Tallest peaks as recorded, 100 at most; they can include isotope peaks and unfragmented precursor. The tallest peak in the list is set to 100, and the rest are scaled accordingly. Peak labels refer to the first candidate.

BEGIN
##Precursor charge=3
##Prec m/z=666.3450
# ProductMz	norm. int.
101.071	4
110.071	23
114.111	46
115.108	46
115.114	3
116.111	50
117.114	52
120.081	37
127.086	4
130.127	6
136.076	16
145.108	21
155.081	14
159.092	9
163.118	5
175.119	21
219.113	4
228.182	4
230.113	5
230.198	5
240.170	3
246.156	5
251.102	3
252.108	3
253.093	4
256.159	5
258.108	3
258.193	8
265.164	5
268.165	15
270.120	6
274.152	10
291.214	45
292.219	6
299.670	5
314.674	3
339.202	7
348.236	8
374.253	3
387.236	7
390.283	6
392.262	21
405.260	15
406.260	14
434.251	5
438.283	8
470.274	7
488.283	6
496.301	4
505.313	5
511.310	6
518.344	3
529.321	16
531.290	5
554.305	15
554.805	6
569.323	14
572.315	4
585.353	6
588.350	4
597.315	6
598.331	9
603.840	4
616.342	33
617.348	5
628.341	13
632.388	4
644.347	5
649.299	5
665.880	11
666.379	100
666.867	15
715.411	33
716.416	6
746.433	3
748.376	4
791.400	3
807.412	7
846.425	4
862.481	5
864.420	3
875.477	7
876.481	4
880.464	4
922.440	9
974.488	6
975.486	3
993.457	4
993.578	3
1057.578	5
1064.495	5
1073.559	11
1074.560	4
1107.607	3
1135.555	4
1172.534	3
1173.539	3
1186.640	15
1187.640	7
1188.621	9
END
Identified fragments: 291.21 (y1 +K[+144.1021]); 392.26 (y2 +T); 529.32 (y3 +H); 265.16 (y3++); 644.35 (y4 +N[+0.9840]); 807.41 (y5 +Y); 922.44 (y6 +D); 1135.56 (y9 +AAA); 274.15 (b1 +[+144.1021]-E); 387.24 (b2 +I); 488.28 (b3 +T); 616.34 (b4 +Q); 715.41 (b5 +V); 862.48 (b6 +F); 374.25 (y2-H2O); 511.31 (y3-H2O); 256.16 (y3-H2O++); 470.27 (b3-H2O); 598.33 (b4-H2O); 1057.58 (b9-H2O); 246.16 (a1); 588.35 (a4); 219.11 (int(FA)); 230.11 (int(TQ)); 253.09 (int(N[+0.9840]H)); 258.11 (int(AAD)); 101.07 (Q immonium); 110.07 (H immonium); 120.08 (F immonium); 136.08 (Y immonium); 145.11 (cleaved tag); 114.11 (reporter); 115.11 (reporter); 115.11 (reporter); 116.11 (reporter); 117.11 (reporter); 292.22 (y1 13C); 617.35 (b4 13C); 716.42 (b5 13C)
Top candidate: [+144.1021]-EITQVFAAADYN[+0.9840]HTK[+144.1021] (high)
Chemical formula: C84[13C]6H137N21[15N]2O28; Bond coverage: 12 of 14; Residues the ladder does not order: none

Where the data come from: The sample material stems from Mus musculus. The protease here was trypsin. The peptides were measured on Q Exactive.